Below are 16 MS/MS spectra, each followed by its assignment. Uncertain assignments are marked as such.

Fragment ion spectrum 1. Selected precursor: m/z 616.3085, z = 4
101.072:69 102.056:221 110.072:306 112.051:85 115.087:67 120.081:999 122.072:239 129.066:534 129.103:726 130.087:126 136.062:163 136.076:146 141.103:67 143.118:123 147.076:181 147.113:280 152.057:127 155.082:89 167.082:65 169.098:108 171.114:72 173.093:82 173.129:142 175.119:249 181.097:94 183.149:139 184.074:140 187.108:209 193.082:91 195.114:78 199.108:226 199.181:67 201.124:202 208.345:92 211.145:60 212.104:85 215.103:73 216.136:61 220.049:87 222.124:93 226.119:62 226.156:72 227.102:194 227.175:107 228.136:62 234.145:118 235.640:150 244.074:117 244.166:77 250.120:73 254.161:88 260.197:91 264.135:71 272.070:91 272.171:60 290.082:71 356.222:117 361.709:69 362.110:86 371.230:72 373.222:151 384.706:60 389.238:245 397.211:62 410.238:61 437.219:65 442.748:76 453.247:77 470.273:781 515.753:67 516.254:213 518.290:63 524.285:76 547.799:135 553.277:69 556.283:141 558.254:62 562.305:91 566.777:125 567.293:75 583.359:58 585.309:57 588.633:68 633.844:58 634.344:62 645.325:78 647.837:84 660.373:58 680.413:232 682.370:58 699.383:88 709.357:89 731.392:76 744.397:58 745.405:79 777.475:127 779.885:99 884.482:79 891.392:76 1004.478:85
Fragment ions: imm(Q) (101.072), imm(H) (110.072), b3^2+ (169.098), y1 (175.119), a2 (181.097), y4^2+ (235.640), y3 (373.222), y7^2+ (389.238), y4-17 (453.247), y4 (470.273), b10-98^2+ (547.799), b5 (562.305), y5 (583.359), b11^2+ (645.325), b12-98^2+ (660.373), y6 (680.413), b12^2+ (709.357), y7 (777.475)
Candidate peptides:
* [-17.0265]-QPKPQGHLRS[+79.9663]PKST[+79.9663]PPLPPTR (prob. 0.65)
* [-17.0265]-QPKPQGHLRS[+79.9663]PKS[+79.9663]TPPLPPTR (prob. 0.35)

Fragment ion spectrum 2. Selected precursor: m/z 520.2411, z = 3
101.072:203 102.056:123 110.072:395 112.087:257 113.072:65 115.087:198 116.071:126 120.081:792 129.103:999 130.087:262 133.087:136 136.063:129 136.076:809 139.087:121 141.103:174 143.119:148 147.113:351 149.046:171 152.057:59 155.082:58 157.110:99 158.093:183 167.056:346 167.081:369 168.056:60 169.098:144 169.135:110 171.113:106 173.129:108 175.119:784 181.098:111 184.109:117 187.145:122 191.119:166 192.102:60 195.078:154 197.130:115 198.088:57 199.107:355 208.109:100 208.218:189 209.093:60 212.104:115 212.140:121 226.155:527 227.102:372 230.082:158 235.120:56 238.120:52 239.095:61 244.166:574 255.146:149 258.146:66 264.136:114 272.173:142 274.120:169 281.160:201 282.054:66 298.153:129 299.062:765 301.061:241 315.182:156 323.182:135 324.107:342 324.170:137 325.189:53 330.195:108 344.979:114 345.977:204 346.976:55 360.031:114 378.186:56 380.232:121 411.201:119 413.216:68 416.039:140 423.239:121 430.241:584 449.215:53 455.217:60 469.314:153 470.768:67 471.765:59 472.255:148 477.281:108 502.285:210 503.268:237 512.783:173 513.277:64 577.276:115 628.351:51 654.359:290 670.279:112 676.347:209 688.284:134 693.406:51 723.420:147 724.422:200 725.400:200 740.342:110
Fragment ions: imm(R-17) (112.087), imm(Y) (136.076), y1-18 (157.110), y1-17 (158.093), y1 (175.119), b3-98 (323.182), b2 (324.107), y4-17 (413.216), y4 (430.241), y5-64 (513.277), y5 (577.276), b6-18 (688.284), y6 (740.342)
Candidate peptides:
* RS[+79.9663]PPSTIYM[+15.9949]PASR (prob. 0.95)
Explained intensity: 19%
Bond coverage: 5 of 12

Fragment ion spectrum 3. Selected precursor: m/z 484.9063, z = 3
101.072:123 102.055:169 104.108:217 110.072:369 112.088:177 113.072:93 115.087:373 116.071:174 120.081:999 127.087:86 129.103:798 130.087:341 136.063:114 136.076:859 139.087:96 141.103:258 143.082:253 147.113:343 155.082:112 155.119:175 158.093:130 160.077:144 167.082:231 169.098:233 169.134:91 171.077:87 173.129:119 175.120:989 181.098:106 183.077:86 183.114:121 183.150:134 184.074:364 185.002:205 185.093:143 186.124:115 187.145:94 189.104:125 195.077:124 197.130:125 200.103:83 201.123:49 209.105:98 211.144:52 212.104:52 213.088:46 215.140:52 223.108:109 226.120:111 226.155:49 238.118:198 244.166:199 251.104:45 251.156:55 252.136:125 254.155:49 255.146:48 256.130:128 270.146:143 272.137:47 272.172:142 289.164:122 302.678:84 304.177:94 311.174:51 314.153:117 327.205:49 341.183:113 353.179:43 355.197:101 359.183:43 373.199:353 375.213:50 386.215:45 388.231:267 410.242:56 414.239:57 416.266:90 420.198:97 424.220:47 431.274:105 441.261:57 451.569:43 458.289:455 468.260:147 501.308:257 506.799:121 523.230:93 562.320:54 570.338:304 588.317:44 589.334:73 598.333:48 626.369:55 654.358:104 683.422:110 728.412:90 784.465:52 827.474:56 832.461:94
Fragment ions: imm(E) (102.055), imm(R-17) (112.088), a2 (141.103), y1-17 (158.093), b2 (169.098), y1 (175.120), b3-18 (252.136), b3 (270.146), y2-17 (272.137), y2 (289.164), b4-18 (353.179), y3 (388.231), b5-18 (424.220), y4 (501.308), y5-98 (570.338), y6-98 (683.422), y7-98 (784.465)
Candidate peptides:
* PATTAETLS[+79.9663]LVNR (prob. 0.90)
* PATTAET[+79.9663]LSLVNR (prob. 0.10)
Explained intensity: 22%
Bond coverage: 6 of 12

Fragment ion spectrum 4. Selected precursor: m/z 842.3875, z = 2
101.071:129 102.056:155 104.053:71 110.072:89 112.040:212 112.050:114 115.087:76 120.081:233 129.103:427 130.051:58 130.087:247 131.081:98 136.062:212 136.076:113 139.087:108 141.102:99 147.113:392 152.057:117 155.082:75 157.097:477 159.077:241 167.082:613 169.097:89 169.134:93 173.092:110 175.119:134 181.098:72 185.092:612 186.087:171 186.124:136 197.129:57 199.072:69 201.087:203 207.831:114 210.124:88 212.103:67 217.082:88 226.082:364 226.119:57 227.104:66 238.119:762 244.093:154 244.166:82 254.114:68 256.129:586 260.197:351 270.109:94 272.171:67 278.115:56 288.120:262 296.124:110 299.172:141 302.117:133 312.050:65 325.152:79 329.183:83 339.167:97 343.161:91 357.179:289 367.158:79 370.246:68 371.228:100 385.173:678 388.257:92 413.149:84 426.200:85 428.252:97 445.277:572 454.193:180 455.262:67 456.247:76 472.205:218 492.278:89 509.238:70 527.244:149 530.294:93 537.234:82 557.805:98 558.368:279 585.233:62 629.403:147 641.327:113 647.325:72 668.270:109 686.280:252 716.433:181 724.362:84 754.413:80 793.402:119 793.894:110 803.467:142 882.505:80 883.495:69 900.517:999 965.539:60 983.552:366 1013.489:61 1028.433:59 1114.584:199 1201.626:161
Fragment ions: imm(Q) (101.071), imm(E) (102.056), imm(M) (104.053), y1-18 (129.103), y1-17 (130.087), int SA-28 (131.081), y1 (147.113), a2 (157.097), int SA (159.077), b2-18 (167.082), int AE-28 (173.092), b2 (185.092), int GQ (186.087), int ES-18 (199.072), int AE (201.087), int ES (217.082), b3-18 (238.119), b3 (256.129), y2 (260.197), int SAE-18 (270.109), int SAE (288.120), int LGQ (299.172), int SALG (329.183), int PSSA (343.161), a4 (357.179), b4-18 (367.158), y3-18 (370.246), y3-17 (371.228), b4 (385.173), y3 (388.257), y4-17 (428.252), y4 (445.277), b5-18 (454.193), int PSSAL (456.247), b5 (472.205), y10-98^2+ (492.278), y11-98^2+ (557.805), y5 (558.368), b6-18 (585.233), y6 (629.403), b7-98 (686.280), y7 (716.433), precursor-98^2+ (793.402), y8 (803.467), y9-18 (882.505), y9-17 (883.495), y9 (900.517), y10-98 (983.552), b11-98 (1028.433), y11-98 (1114.584), y12-98 (1201.626)
Candidate peptides:
* PSAESMT[+79.9663]PSSALGQLK (prob. 0.99)
Explained intensity: 71%
Bond coverage: 13 of 15

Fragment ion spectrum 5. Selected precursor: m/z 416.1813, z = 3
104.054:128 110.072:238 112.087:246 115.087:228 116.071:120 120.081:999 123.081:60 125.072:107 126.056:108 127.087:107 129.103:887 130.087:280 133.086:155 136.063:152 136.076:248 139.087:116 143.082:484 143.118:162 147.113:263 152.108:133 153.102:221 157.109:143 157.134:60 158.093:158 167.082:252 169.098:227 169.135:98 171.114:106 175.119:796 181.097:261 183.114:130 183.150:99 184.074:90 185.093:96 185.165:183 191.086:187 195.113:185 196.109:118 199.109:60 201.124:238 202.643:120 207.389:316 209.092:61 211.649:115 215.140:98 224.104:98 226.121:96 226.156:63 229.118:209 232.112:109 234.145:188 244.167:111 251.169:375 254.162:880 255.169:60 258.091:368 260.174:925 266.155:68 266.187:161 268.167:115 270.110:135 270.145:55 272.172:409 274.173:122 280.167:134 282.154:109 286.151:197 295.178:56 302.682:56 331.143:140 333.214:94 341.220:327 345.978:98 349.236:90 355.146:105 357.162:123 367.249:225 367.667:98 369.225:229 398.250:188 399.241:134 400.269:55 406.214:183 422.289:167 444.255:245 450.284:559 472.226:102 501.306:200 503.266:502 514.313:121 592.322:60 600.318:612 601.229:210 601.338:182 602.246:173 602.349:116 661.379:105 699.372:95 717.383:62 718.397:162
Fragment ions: imm(M) (104.054), imm(R-17) (112.087), imm(F) (120.081), y1-18 (157.109), y1-17 (158.093), y1 (175.119), y2-18 (254.162), y2 (272.172), y3 (400.269), y4 (514.313), y5 (661.379), y6 (718.397)
Candidate peptides:
* S[+79.9663]MTEGFNKPR (prob. 0.65)
* SMT[+79.9663]EGFNKPR (prob. 0.20)

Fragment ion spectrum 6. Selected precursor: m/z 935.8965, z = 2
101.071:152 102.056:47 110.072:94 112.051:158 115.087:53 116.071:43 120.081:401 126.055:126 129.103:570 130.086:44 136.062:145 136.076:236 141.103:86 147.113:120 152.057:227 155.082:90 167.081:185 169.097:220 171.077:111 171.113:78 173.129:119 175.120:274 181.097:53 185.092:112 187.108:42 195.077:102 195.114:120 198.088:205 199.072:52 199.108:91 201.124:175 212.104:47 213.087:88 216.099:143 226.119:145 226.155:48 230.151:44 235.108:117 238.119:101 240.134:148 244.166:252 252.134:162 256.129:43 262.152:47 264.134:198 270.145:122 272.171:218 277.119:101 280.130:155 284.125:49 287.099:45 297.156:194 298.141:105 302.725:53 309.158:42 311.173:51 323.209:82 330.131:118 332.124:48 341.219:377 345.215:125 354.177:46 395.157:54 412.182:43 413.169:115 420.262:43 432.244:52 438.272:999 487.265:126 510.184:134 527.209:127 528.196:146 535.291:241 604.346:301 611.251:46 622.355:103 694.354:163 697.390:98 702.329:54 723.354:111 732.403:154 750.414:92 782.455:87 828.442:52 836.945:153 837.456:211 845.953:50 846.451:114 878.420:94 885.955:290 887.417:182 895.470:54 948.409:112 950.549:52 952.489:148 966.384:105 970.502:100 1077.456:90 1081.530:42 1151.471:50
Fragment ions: a1 (101.071), imm(E) (102.056), imm(F) (120.081), y1-18 (129.103), y1-17 (130.086), imm(Y) (136.076), y1 (147.113), b2-18 (198.088), b2-17 (199.072), b2 (216.099), int GAP (226.119), y2-18 (226.155), y2 (244.166), b3-18 (297.156), b3-17 (298.141), y3-18 (323.209), int VDD (330.131), y3 (341.219), b4-18 (412.182), b4-17 (413.169), y4-18 (420.262), y4 (438.272), b5-18 (527.209), b5-17 (528.196), y6-98 (604.346), y6 (702.329), y8-98 (732.403), y9-98 (895.470), y10-98 (952.489), y11-98 (1081.530), b11-18 (1151.471)
Candidate peptides:
* QSVDDFEGYGAPS[+79.9663]PPPK (prob. 0.99)
Explained intensity: 42%
Bond coverage: 6 of 16

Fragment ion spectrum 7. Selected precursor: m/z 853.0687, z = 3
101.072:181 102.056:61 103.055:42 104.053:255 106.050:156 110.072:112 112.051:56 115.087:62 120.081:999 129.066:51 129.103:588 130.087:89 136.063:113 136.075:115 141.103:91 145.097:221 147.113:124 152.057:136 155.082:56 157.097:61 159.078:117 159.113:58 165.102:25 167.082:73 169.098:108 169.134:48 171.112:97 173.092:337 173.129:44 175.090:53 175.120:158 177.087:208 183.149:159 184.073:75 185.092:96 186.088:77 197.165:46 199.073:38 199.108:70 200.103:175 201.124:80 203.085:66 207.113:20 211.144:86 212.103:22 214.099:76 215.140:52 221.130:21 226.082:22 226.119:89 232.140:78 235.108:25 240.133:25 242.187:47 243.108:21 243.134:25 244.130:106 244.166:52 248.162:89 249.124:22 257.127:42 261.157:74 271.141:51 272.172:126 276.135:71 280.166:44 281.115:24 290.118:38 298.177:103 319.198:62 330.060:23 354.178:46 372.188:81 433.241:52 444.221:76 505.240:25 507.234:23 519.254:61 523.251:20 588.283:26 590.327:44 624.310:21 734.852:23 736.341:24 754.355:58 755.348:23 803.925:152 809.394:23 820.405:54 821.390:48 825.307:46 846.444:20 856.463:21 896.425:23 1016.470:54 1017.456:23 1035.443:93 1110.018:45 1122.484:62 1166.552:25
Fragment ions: imm(Q) (101.072), imm(E) (102.056), y1-18 (129.103), y1-17 (130.087), y1 (147.113), b2 (242.187), y2 (248.162), y3 (319.198), y4 (433.241), y12-18^2+ (588.283), precursor-98^3+ (820.405), y17^2+ (896.425), y20-98^2+ (1016.470)
Candidate peptides:
* KLSVS[+79.9663]GNNEQARDSGAETSINATK (prob. 0.40)
* KLSVSGNNEQARDS[+79.9663]GAETSINATK (prob. 0.20)
* KLSVSGNNEQARDSGAETS[+79.9663]INATK (prob. 0.10)
* KLSVSGNNEQARDSGAET[+79.9663]SINATK (prob. 0.10)

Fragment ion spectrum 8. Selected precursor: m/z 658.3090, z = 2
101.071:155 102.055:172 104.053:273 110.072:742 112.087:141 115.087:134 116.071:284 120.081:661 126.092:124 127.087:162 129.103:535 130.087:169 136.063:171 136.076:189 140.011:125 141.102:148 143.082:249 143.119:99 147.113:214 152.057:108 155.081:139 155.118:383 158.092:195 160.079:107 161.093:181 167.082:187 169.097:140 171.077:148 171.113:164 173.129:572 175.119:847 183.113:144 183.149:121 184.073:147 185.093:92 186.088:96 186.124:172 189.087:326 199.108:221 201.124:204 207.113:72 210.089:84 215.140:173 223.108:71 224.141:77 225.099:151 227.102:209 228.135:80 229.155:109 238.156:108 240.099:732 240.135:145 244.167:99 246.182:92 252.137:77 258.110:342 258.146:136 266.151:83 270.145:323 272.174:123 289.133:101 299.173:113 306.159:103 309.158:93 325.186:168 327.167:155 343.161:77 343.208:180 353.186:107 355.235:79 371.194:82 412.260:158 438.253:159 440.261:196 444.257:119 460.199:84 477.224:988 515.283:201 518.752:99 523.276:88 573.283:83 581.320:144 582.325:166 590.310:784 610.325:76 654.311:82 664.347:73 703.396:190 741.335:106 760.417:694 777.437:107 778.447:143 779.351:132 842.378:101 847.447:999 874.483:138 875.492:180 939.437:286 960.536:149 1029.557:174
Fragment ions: imm(M) (104.053), imm(R-17) (112.087), y1-17 (158.092), a2 (161.093), b2-18 (171.077), y1 (175.119), b2 (189.087), int LSG-18 (240.135), b3-98 (258.110), int LSG (258.146), y2-17 (289.133), y2 (306.159), b4-98 (371.194), y4-17 (460.199), y4 (477.224), y10-98^2+ (515.283), y5-17 (573.283), y5 (590.310), y6 (703.396), y7 (760.417), y8 (847.447), y9 (960.536), y10-98 (1029.557)
Candidate peptides:
* STS[+79.9663]LSGLIGNMR (prob. 0.98)
Explained intensity: 35%
Bond coverage: 9 of 11

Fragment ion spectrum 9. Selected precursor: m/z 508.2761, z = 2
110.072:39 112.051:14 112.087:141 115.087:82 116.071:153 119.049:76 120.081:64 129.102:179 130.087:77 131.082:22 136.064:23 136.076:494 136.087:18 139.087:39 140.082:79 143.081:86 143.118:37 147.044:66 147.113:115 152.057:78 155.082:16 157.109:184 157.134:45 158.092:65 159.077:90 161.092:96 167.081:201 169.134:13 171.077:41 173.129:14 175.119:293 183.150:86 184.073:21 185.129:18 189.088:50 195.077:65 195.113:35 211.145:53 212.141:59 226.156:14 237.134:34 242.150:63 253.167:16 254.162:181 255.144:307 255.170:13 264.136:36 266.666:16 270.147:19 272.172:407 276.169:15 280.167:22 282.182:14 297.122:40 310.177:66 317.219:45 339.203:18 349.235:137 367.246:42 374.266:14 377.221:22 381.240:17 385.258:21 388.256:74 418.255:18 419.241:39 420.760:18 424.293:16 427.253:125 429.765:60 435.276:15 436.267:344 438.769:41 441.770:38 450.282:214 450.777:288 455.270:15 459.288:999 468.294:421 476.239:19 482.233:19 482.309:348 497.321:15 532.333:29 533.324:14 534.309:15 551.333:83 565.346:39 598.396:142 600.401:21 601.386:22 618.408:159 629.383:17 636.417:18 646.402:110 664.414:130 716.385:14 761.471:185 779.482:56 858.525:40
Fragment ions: y1-18 (129.102), y1-17 (130.087), y1 (147.113), a2 (161.092), b2-18 (171.077), b2 (189.088), y3 (317.219), y4 (388.256), y6 (598.396)
Candidate peptides:
* STNDPIAGLK (prob. 0.90)
Explained intensity: 9%
Bond coverage: 5 of 9

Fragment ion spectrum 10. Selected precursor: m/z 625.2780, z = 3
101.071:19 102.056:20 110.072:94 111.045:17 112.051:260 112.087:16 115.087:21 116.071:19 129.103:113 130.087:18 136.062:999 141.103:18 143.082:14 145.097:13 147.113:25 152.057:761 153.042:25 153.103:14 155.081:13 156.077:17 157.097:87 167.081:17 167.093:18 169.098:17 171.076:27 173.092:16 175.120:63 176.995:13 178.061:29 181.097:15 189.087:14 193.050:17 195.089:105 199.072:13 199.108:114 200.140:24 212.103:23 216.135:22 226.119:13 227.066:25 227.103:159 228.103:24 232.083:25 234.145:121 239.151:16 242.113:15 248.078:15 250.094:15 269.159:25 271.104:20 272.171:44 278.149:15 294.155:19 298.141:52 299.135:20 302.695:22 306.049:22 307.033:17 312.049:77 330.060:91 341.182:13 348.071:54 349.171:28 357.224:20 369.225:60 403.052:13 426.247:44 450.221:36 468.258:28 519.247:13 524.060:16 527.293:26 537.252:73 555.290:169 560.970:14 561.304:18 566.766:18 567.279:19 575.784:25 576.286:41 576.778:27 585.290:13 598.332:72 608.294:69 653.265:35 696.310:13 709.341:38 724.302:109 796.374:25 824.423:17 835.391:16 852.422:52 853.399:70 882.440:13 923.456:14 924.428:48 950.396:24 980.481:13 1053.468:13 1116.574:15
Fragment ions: imm(E) (102.056), imm(R-17) (112.087), y1-18 (129.103), y1-17 (130.087), y1 (147.113), y2-18 (216.135), y2 (234.145), b5-98^2+ (278.149), int EAP (298.141), y3 (349.171), b3 (357.224), b4-98 (426.247), y4 (450.221), y5-18 (519.247), y5 (537.252), b5-98 (555.290), y12-18^2+ (566.766), y6 (608.294), b5 (653.265), a6 (696.310), y7 (709.341), b6 (724.302), y8 (796.374), y9-18 (835.391), b8-98 (852.422), y9 (853.399), b9-98 (923.456), y10 (924.428), b8 (950.396), b10-98 (980.481), y11 (1053.468)
Candidate peptides:
* RTVS[+79.9663]EAPEAGSTASTDSK (prob. 0.95)
Explained intensity: 25%
Bond coverage: 14 of 17

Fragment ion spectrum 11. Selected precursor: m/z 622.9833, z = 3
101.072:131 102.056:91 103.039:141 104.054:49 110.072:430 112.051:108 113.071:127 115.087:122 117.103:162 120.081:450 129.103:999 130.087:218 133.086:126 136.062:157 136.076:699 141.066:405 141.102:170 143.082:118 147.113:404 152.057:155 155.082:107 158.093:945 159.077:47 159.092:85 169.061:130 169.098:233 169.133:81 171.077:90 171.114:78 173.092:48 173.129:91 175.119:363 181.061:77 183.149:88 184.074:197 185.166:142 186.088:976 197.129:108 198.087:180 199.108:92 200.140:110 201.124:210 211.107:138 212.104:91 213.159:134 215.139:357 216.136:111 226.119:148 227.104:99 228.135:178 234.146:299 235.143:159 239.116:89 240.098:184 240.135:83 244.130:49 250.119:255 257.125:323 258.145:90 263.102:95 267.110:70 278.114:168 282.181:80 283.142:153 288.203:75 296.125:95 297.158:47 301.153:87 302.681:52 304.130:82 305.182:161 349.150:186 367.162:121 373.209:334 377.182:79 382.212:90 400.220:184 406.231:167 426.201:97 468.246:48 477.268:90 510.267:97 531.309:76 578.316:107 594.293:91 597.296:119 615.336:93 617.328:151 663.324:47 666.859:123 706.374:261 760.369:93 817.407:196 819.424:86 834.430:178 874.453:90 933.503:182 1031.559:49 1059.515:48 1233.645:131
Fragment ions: imm(Q) (101.072), y1-18 (129.103), y1-17 (130.087), imm(Y) (136.076), y1 (147.113), a2 (158.093), b2-17 (169.061), b2 (186.088), y2-18 (216.136), int ATA-18 (226.119), y2 (234.146), b3-18 (239.116), b3-17 (240.098), int ATA (244.130), b3 (257.125), int GDK (301.153), y3 (305.182), int ANY (349.150), int NYV (377.182), int VGDK (400.220), y4 (406.231), y5 (477.268), y6 (578.316), y13^2+ (617.328), y14^2+ (666.859), y8 (706.374), y9-17 (817.407), y9 (834.430), y10 (933.503), y13 (1233.645)
Candidate peptides:
* NAANYVGDKVQGATATASK picked at isotope +1 (prob. 0.90)
Explained intensity: 46%
Bond coverage: 13 of 18

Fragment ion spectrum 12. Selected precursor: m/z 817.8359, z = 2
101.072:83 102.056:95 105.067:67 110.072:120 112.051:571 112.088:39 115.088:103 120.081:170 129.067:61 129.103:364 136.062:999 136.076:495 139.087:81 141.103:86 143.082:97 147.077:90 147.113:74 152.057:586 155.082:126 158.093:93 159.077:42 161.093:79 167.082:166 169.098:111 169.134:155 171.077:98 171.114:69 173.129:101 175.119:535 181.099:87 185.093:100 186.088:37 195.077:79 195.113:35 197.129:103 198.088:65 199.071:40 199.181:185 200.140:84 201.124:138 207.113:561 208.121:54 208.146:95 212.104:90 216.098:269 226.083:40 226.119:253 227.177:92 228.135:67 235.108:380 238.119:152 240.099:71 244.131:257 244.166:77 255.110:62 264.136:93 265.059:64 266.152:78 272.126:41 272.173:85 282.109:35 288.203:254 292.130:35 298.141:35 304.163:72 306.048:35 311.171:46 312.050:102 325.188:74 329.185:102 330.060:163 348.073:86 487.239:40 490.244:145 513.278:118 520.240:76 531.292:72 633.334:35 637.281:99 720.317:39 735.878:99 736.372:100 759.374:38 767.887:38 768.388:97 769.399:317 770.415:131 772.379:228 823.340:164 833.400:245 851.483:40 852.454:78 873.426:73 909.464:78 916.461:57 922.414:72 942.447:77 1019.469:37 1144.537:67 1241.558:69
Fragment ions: imm(E) (102.056), imm(R-17) (112.088), imm(Y) (136.076), y1-17 (158.093), y1 (175.119), a2 (207.113), b2 (235.108), y2 (304.163), y8-98^2+ (487.239), y3 (490.244), y4 (637.281), y6-64 (769.399), y6 (833.400)
Candidate peptides:
* AYAGSNGT[+79.9663]PVM[+15.9949]WER (prob. 0.60)
* AYAGS[+79.9663]NGTPVM[+15.9949]WER (prob. 0.35)

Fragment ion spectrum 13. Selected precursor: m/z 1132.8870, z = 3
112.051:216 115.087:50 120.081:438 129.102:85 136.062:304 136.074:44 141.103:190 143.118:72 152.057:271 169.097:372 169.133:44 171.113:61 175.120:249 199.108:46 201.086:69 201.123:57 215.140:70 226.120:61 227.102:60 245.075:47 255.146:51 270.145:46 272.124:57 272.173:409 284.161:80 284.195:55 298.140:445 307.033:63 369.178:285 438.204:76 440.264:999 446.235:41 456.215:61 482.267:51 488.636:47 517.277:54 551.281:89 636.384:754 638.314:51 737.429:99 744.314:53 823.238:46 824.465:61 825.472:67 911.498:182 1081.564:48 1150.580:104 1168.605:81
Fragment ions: imm(F) (120.081), int PA-28 (141.103), a2 (143.118), int PA (169.097), b2 (171.113), y1 (175.120), int TP (199.108), int AE (201.086), int SI (201.123), int IT (215.140), y2-17 (255.146), int AEA (272.124), y2 (272.173), b3 (284.195), int PAE (298.140), int PAEA (369.178), y4 (440.264), b5-18 (482.267), y6 (636.384), y7 (737.429), y8 (824.465), y9 (911.498), y11-98 (1081.564), y12-98 (1168.605)
Candidate peptides:
* GIITDDAFDSITSLLPAEASLSS[+79.9663]TSSTPVPAPR (prob. 0.40)
* GIITDDAFDSITSLLPAEASLSST[+79.9663]SSTPVPAPR (prob. 0.30)
* GIITDDAFDSITSLLPAEASLS[+79.9663]STSSTPVPAPR (prob. 0.10)

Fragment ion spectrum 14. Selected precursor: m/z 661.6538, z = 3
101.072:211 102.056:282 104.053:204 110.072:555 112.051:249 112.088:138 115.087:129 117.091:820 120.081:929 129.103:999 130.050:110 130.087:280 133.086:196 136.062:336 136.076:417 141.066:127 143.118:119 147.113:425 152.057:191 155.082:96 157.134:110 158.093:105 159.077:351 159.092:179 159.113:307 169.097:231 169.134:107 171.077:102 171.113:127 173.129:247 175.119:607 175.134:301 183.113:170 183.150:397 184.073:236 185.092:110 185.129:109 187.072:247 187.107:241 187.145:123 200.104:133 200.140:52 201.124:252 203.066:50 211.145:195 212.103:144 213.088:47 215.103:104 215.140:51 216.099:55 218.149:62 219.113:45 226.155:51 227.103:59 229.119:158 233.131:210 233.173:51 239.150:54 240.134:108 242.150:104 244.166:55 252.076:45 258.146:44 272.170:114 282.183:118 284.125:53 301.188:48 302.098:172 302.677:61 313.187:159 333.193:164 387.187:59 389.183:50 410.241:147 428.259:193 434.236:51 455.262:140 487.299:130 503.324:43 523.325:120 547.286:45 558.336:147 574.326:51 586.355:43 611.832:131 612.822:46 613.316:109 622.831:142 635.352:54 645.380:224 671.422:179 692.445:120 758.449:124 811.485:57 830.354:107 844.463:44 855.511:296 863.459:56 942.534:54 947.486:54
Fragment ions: imm(Q) (101.072), imm(E) (102.056), y1-18 (129.103), y1-17 (130.087), y1 (147.113), imm(W) (159.092), b2 (203.066), b3-18 (284.125), y2 (333.193), y7^2+ (428.259), y4 (574.326), y5 (645.380), y6 (758.449), b9-98 (830.354), y7 (855.511), y8 (942.534)
Candidate peptides:
* DSVS[+79.9663]TTAGELSPLAQLWK (prob. 0.40)
* DSVST[+79.9663]TAGELSPLAQLWK (prob. 0.15)
* DSVSTT[+79.9663]AGELSPLAQLWK (prob. 0.15)
* DSVSTTAGELS[+79.9663]PLAQLWK (prob. 0.15)

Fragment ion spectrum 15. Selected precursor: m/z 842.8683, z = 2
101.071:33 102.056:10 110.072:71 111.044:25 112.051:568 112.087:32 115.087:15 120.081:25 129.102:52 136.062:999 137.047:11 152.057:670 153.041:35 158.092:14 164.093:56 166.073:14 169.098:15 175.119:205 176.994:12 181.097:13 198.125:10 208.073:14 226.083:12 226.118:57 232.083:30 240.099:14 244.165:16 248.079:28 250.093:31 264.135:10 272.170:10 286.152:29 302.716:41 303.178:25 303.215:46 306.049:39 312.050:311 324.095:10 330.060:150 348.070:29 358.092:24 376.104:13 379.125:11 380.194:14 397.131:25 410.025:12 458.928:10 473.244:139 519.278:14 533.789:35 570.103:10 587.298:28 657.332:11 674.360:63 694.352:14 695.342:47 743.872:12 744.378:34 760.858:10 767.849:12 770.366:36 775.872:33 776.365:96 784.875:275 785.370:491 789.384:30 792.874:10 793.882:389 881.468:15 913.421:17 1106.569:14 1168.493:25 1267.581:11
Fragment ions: a1 (101.071), imm(E) (102.056), imm(R-17) (112.087), y1-17 (158.092), y1 (175.119), y2-17 (286.152), y2 (303.178), y8^2+ (473.244), y10^2+ (587.298), y6-17 (657.332), y6 (674.360), y12^2+ (695.342), y7 (789.384), precursor-98^2+ (793.882)
Candidate peptides:
* QS[+79.9663]SELDRDNSAVQR (prob. 0.95)
Explained intensity: 18%
Bond coverage: 7 of 13

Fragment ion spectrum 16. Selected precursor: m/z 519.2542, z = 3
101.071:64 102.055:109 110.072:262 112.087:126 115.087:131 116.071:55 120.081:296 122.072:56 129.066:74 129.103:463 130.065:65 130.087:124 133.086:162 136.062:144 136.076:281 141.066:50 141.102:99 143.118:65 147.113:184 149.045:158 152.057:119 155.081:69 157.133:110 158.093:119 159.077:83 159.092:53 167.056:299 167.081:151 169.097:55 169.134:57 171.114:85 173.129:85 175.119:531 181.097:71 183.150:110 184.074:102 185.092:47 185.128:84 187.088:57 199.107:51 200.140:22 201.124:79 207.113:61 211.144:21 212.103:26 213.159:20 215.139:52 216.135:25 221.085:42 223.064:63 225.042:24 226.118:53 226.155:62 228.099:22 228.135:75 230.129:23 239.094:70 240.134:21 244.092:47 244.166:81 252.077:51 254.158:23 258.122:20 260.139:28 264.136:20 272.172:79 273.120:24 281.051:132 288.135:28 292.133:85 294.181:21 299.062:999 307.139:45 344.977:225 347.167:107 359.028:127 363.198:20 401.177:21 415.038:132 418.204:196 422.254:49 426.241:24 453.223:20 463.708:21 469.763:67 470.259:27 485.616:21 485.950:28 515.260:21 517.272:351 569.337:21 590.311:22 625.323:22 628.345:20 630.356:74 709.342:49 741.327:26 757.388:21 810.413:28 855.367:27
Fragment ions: imm(R-17) (112.087), y1-17 (158.093), y1 (175.119), b2-17 (199.107), b2 (216.135), y2-17 (273.120), y3 (347.167), y4-17 (401.177), y4 (418.204), b9^2+ (463.708), y5 (517.272), y6 (630.356), b7 (741.327), b8-98 (757.388), b8 (855.367)
Candidate peptides:
* KSSASS[+79.9663]LNAIVAGDR (prob. 0.40)
* KSSAS[+79.9663]SLNAIVAGDR (prob. 0.35)
* KSS[+79.9663]ASSLNAIVAGDR (prob. 0.25)

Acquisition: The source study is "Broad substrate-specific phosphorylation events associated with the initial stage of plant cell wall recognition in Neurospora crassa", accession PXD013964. The specimen is from Neurospora crassa. The study asks how Neurospora crassa changes protein phosphorylation in the first minutes after sensing plant cell wall-related sugars. Sucrose-grown wild-type mycelium was starved briefly, then shifted for 2 min to D-galacturonic acid plus L-rhamnose, D-glucose, D-xylose, cellobiose or glucomannodextrins, or kept for 1 h without carbon, with 4 biological replicates. Global proteome and IMAC-enriched phosphoproteome were measured label-free. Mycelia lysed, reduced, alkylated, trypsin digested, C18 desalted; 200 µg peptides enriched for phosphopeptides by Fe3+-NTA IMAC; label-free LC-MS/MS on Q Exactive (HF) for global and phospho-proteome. Protein digestion was performed with trypsin.